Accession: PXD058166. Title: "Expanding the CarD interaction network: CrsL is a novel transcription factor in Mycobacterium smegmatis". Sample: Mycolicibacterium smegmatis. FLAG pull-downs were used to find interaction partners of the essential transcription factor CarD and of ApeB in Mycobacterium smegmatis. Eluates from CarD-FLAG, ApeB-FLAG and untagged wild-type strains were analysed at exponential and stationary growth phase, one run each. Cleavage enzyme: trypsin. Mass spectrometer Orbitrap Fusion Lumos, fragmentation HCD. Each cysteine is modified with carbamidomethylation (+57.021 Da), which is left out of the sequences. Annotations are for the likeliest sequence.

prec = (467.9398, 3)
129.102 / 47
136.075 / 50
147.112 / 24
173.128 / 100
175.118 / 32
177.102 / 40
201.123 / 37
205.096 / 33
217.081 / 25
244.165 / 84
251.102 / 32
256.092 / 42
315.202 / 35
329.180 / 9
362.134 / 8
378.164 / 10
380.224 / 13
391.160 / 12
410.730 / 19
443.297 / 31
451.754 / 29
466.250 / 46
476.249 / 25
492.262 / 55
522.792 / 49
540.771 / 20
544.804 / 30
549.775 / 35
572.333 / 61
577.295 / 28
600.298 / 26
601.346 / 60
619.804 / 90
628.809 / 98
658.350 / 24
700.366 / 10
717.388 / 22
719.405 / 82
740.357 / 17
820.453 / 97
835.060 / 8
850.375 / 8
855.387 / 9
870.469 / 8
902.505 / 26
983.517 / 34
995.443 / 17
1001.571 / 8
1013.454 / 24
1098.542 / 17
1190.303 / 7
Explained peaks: y1 +R 175.118; y6 717.388; y8 +GK 902.505; y8++ 451.754; y9 +V 1001.571; y10++ +S 544.804; y11++ +L 601.346; b2 +TV 201.123; y6-NH3 700.366; a2 173.128
Putative IDs: {"TVLSVGKQDLVSR": "99%"}
Molecular formula: C60H108N18O20
Monoisotopic mass: 1400.7987 Da
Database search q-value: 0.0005
Probably co-isolated: FGTDYTFEKAPK (3+), giving y1 147.112; b2 205.096; y2 244.165; y3 315.202; y4 443.297; y6 719.405; y7 820.453; y8 983.517; y9 1098.542